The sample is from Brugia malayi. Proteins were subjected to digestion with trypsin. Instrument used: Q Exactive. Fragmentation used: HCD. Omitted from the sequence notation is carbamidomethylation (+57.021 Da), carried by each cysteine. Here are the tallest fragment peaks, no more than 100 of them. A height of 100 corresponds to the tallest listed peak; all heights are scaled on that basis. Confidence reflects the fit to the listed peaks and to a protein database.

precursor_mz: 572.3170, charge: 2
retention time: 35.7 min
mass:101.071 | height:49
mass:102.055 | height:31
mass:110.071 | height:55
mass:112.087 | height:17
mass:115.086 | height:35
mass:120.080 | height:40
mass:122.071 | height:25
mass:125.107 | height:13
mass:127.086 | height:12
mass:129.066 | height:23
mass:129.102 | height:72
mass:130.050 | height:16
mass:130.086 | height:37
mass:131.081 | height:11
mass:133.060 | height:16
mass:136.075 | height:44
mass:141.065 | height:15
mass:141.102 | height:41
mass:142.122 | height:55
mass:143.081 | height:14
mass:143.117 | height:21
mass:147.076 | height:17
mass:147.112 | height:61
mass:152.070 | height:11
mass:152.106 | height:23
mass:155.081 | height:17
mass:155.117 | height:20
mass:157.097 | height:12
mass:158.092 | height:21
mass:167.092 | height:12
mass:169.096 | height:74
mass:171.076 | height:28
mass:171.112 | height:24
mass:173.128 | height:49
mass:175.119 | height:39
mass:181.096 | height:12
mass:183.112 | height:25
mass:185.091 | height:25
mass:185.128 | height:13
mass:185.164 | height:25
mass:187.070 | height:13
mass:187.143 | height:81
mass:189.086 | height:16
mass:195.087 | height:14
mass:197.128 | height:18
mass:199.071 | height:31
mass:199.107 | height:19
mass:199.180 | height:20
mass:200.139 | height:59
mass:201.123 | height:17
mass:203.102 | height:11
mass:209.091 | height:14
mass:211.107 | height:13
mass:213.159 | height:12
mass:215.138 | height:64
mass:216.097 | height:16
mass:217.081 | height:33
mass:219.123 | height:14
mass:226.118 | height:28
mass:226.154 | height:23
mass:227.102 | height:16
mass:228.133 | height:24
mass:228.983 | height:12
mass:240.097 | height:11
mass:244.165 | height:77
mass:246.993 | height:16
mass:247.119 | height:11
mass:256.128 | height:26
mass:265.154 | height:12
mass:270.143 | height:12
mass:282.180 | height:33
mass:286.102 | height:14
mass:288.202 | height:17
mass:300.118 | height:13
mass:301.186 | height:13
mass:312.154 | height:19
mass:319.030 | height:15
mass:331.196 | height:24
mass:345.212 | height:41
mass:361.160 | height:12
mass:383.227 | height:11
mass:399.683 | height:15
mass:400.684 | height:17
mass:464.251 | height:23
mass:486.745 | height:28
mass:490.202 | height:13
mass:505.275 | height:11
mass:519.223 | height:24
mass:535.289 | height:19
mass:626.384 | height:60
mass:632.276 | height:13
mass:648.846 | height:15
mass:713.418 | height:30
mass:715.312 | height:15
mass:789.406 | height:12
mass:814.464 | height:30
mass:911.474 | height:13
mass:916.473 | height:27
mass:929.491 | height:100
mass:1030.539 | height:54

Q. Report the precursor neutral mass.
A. Applying (m/z − 1.00728) × 2 yields 1142.619 Da.

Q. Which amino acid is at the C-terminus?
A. K, lysine.

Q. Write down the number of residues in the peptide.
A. Length: 11 residues.

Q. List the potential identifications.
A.
* ITDTSPAITPK [99%]

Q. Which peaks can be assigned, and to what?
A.
- y1-H2O+, 129.102
- y1-NH3+, 130.086
- y1+, 147.112
- a2+, 187.143
- b2-H2O+, 197.128
- b2+, 215.138
- y2-H2O+, 226.154
- y2+, 244.165
- internal-SPA, 256.128
- internal-PAI, 282.180
- b3-H2O+, 312.154
- y3+, 345.212
- internal-PAIT, 383.227
- y6+, 626.384
- y7+, 713.418
- y8+, 814.464
- y9-H2O+, 911.474
- y9+, 929.491
- y10+, 1030.539

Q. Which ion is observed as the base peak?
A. m/z 929.491: y9+, the last 9 residues (DTSPAITPK), charge 1+.

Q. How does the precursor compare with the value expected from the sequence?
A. The calculated m/z is 572.3164, so the error is +1.0 ppm.